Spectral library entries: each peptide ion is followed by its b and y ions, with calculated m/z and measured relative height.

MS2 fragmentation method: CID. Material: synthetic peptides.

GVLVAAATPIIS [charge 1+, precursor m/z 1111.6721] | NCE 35
369.250|0.01 b4
429.271|0.05 y4
440.287|0.02 b5
511.324|0.04 b6
530.318|0.07 y5
582.361|0.11 b7
601.356|0.02 y6
672.393|0.03 y7
683.409|0.85 b8
743.430|0.03 y8
780.461|0.03 b9
893.545|0.26 b10
955.582|0.01 y10
1006.630|1.00 b11

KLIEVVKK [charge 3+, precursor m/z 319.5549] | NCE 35
147.113|0.10 y1
237.176|0.80 y4^2
275.208|0.20 y2
358.239|0.40 y6^2
374.276|0.40 y3
414.781|1.00 y7^2
473.345|0.10 y4
484.313|0.30 b4

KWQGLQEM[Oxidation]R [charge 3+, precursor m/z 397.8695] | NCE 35
175.119|0.05 y1
226.102|0.04 y3^2
250.634|0.02 b4^2
290.131|0.52 y4^2
307.176|0.57 b5^2
315.182|0.09 b2
322.154|0.11 y2
346.673|0.06 y5^2
371.206|0.70 b6^2
375.184|0.30 y6^2
435.727|0.11 b7^2
439.213|0.04 y7^2
443.240|0.15 b3
451.197|0.87 y3
500.262|0.61 b4
509.245|0.06 b8^2
532.253|0.05 y8^2
579.255|1.00 y4
613.346|0.44 b5
741.404|0.03 b6

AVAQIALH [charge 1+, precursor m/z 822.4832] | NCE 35
242.150|0.02 b3
269.161|0.08 y2
340.198|0.19 y3
370.208|0.06 b4
453.282|0.14 y4
483.293|0.19 b5
554.330|0.73 b6
581.341|0.07 y5
652.378|0.25 y6
667.414|1.00 b7
751.446|0.04 y7

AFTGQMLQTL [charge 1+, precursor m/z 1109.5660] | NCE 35
474.292|0.02 y4
505.241|0.03 b5
605.333|0.08 y5
636.281|0.22 b6
733.391|0.07 y6
749.365|0.60 b7
790.413|0.09 y7
877.424|0.89 b8
891.460|0.50 y8
978.471|1.00 b9
1038.529|0.03 y9

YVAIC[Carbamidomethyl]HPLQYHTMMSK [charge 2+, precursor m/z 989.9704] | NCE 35
334.176|0.07 b3
365.185|0.05 y3
447.260|0.03 b4
496.226|0.10 y4
513.231|0.03 y8^2
541.776|0.02 b9^2
569.773|0.02 y9^2
597.273|0.12 y5
607.291|0.03 b5
618.299|0.02 y10^2
686.829|0.05 y11^2
691.837|0.04 b11^2
734.332|0.14 y6
742.361|0.13 b12^2
744.350|0.47 b6
766.844|0.16 y12^2
807.881|0.17 b13^2
823.386|0.31 y13^2
841.403|0.03 b7
858.905|0.49 y14^2
873.402|0.30 b14^2
897.396|0.20 y7
908.439|0.23 y15^2
916.918|0.19 b15^2
954.487|0.16 b8
1025.454|0.08 y8
1082.545|0.16 b9
1138.538|0.04 y9
1235.591|1.00 y10
1245.609|0.16 b10
1372.650|0.27 y11
1382.667|0.17 b11
1483.715|0.06 b12
1532.681|0.23 y12
1614.756|0.06 b13
1645.765|0.02 y13
1716.802|0.03 y14
1745.796|0.04 b14

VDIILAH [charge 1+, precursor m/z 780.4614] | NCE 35
227.114|0.13 y2
328.187|0.13 b3
340.198|0.37 y3
441.271|0.24 b4
453.282|0.14 y4
554.355|0.33 b5
566.366|1.00 y5
625.392|0.94 b6
681.393|0.07 y6

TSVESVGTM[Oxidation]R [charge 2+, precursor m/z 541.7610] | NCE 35
175.119|0.02 y1
189.087|0.03 b2
288.155|0.05 b3
322.154|0.04 y2
398.187|0.02 y7^2
417.198|0.22 b4
423.202|0.09 y3
447.721|0.23 y8^2
480.223|1.00 y4
491.237|0.05 y9^2
504.230|0.09 b5
579.292|0.25 y5
603.298|0.18 b6
660.320|0.03 b7
666.324|0.52 y6
761.368|0.01 b8
795.367|0.69 y7
894.435|0.12 y8
908.403|0.02 b9

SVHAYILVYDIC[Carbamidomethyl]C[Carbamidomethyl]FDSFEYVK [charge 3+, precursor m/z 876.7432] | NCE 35
246.181|0.01 y2
324.167|0.02 b3
336.179|0.01 b6^2
343.181|0.02 y5^2
386.697|0.02 y6^2
395.204|0.03 b4
409.245|0.12 y3
442.255|0.05 b8^2
444.211|0.02 y7^2
523.787|0.05 b9^2
538.287|0.21 y4
558.267|0.06 b5
581.301|0.12 b10^2
597.760|0.14 y9^2
637.843|0.10 b11^2
671.351|0.07 b6
677.776|0.32 y10^2
685.356|0.13 y5
717.858|0.14 b12^2
734.318|0.20 y11^2
772.388|0.15 y6
784.435|0.18 b7
791.831|0.21 y12^2
797.873|0.14 b13^2
883.504|0.15 b8
887.415|0.21 y7
922.897|0.06 y14^2
928.921|0.22 b15^2
972.437|0.13 b16^2
979.439|0.09 y15^2
1034.483|0.21 y8
1035.981|0.12 y16^2
1045.971|0.25 b17^2
1046.567|0.16 b9
1110.492|0.33 b18^2
1117.513|0.03 y17^2
1153.031|0.03 y18^2
1161.594|0.19 b10
1192.024|0.26 b19^2
1194.514|0.36 y9
1221.561|0.05 y19^2
1241.558|1.00 b20^2
1271.095|0.02 y20^2
1274.678|0.17 b11
1354.544|0.28 y10
1434.709|0.06 b12
1467.628|0.02 y11
1582.655|0.02 y12

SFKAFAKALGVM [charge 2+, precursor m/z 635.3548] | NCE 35
235.108|0.04 b2
249.127|0.04 y2
306.148|0.04 y3
345.204|0.04 y7^2
363.203|0.10 b3
390.724|0.04 b7^2
418.739|0.07 y8^2
419.232|0.06 y4
426.242|0.02 b8^2
434.240|0.39 b4
454.257|0.02 y9^2
482.784|0.12 b9^2
490.269|0.13 y5
511.295|0.05 b10^2
518.305|0.91 y10^2
560.829|1.00 b11^2
581.308|0.35 b5
591.839|0.11 y11^2
618.364|0.63 y6
652.345|0.29 b6
689.401|0.32 y7
780.440|0.19 b7
836.470|0.64 y8
851.477|0.12 b8
907.507|0.74 y9
964.561|0.30 b9
1021.583|0.12 b10
1035.602|0.09 y10
1120.651|0.16 b11

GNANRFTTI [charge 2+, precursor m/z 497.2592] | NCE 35
233.150|0.62 y2
243.109|0.07 b3
334.197|0.11 y3
381.188|0.04 b7^2
411.727|0.04 y7^2
431.712|0.84 b8^2
468.749|0.04 y8^2
481.266|0.11 y4
513.253|0.22 b5
637.367|0.09 y5
660.321|0.36 b6
751.410|0.22 y6
761.369|1.00 b7
862.417|0.44 b8

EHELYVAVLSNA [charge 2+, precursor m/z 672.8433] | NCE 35
204.098|0.04 y2
291.130|0.13 y3
386.187|0.07 b6^2
396.151|0.03 b3
404.214|0.41 y4
471.240|0.14 b8^2
503.282|0.13 y5
509.235|0.07 b4
527.782|0.25 b9^2
571.298|0.15 b10^2
574.320|0.20 y6
608.322|0.08 y11^2
628.320|0.32 b11^2
771.367|0.33 b6
836.451|0.06 y8
842.404|0.25 b7
941.473|1.00 b8
1054.557|0.44 b9
1141.589|0.16 b10

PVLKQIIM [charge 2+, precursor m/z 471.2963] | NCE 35
150.058|0.26 y1
197.128|0.19 b2
263.142|0.22 y2
310.213|0.09 b3
340.229|0.14 b6^2
373.236|0.06 y6^2
376.226|0.04 y3
396.771|1.00 b7^2
422.770|0.04 y7^2
438.307|0.12 b4
504.285|0.01 y4
566.366|0.07 b5
632.380|0.10 y5
679.450|0.45 b6
745.464|0.42 y6
792.534|0.78 b7
844.532|0.17 y7